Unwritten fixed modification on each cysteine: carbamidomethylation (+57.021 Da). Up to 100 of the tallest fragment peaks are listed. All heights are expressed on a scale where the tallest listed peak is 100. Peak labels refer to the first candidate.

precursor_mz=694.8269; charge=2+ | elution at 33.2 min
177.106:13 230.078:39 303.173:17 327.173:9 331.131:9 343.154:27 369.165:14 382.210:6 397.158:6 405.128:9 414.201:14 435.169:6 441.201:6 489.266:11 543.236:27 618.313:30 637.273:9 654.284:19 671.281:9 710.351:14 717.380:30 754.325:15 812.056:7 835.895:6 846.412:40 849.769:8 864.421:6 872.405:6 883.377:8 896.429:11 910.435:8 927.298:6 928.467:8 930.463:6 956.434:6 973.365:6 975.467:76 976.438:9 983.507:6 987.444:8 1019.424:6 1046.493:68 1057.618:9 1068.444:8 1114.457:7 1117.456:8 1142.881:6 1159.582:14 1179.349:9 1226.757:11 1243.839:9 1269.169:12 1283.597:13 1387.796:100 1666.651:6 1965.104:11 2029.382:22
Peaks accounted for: b2 at 230.078 | y3 at 303.173 | b3 at 343.154 | b4-NH3 at 397.158 | b4 at 414.201 | y5 at 489.266 | b5 at 543.236 | y6 at 618.313 | b6-H2O at 654.284 | y7 at 717.380 | b7-NH3 at 754.325 | y8 at 846.412 | b8-NH3 at 883.377 | y9 at 975.467 | b9 at 987.444 | y10 at 1046.493 | b10-H2O at 1068.444 | y11 at 1159.582
Best match: DNLAEEVESVAGR (confidence 0.99)
Modifications: none
Precursor mass error: -13.4 ppm
Cleavages seen: 9 of 12
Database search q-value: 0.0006
Stretches of unproven order: D1-N2, A11-R13

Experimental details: Biological source: Camelus dromedarius. The sample: material: cells. The sample was digested using trypsin. MS used: TripleTOF 5600.